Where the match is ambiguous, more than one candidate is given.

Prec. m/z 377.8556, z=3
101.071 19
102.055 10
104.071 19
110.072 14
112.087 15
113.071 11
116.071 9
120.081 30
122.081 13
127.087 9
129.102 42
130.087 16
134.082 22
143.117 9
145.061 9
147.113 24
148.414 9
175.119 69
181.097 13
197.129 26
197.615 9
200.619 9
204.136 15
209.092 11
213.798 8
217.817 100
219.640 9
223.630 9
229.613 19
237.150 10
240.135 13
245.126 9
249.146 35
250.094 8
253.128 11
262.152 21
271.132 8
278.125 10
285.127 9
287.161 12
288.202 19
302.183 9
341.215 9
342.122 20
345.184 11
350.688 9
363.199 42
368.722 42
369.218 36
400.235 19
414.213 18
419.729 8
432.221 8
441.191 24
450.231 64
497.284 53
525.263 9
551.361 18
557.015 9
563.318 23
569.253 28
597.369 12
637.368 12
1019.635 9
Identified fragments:
175.12	y1
450.23	y4
363.20	y3
569.25	b4
441.19	b3
563.32	y5
262.15	y2
342.12	b2
101.07	immonium Q
112.09	immonium R-NH3
110.07	immonium H
345.18	y3-H2O
278.13	b2-CH4SO
285.13	b4²⁺
245.13	y2-NH3
432.22	y4-H2O
Peptide: M[+15.9949]H[+57.0215]VQLSTSR (tentative); alternatively [+57.0215]-M[+15.9949]HVQLSTSR (speculative)
Same sequence; the site is what is uncertain.
Measured neutral mass: 1130.545 Da

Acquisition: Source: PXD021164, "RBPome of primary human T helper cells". Sample: Homo sapiens. The study maps RNA-binding proteins (the RBPome) of primary T helper cells by UV crosslinking followed by oligo-dT RNA interactome capture and orthogonal organic phase separation. This human RNA interactome capture subset compares UV-crosslinked with non-crosslinked CD4+ T cell blasts cultured under TH0 conditions from separate donors, plus one induced regulatory T cell sample. Recorded for this sample: material: CD4+ T helper cells (TH0 culture); treatment: UV crosslinking; extract: oligo-dT RNA interactome capture eluate, RNase treated. Digested with trypsin. MS2 spectra: HCD, acquired on Q Exactive HF.